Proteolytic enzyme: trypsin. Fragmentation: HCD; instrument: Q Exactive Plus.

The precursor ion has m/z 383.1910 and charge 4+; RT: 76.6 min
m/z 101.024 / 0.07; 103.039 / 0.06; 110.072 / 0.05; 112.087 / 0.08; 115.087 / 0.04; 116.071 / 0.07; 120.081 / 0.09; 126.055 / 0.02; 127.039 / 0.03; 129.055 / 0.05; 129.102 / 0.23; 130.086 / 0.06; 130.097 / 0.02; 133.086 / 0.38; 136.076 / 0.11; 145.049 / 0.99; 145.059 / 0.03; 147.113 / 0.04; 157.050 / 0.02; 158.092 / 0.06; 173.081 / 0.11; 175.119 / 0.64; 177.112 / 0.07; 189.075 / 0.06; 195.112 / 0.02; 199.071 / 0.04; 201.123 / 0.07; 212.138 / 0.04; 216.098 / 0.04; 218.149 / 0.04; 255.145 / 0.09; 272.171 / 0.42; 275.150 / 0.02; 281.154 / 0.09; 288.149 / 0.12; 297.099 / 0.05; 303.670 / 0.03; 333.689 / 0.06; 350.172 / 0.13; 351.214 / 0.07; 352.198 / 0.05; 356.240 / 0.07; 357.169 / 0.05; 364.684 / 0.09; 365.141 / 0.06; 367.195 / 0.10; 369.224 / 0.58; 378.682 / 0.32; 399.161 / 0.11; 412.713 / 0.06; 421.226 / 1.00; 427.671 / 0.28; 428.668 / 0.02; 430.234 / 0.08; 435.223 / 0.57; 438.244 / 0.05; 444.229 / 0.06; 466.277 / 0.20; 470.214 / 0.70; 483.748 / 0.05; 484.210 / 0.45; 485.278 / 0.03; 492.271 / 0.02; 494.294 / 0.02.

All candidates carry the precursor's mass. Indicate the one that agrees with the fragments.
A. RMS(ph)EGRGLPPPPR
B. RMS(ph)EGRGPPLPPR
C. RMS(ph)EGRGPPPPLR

The answer is A.

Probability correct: 99%
Peak assignments:
175.119: y1
369.224: y3
435.223: b8-H3PO4 2+
484.210: b8 2+
272.171: y2
427.671: b7 2+
466.277: y4
350.172: b6-H3PO4 2+
288.149: b2
399.161: b6 2+
255.145: y2-NH3
112.087: R-NH3 immonium
351.214: y3-H2O
158.092: y1-NH3
483.748: b9-H3PO4 2+
357.169: b3-H3PO4
352.198: y3-NH3
195.112: int. PP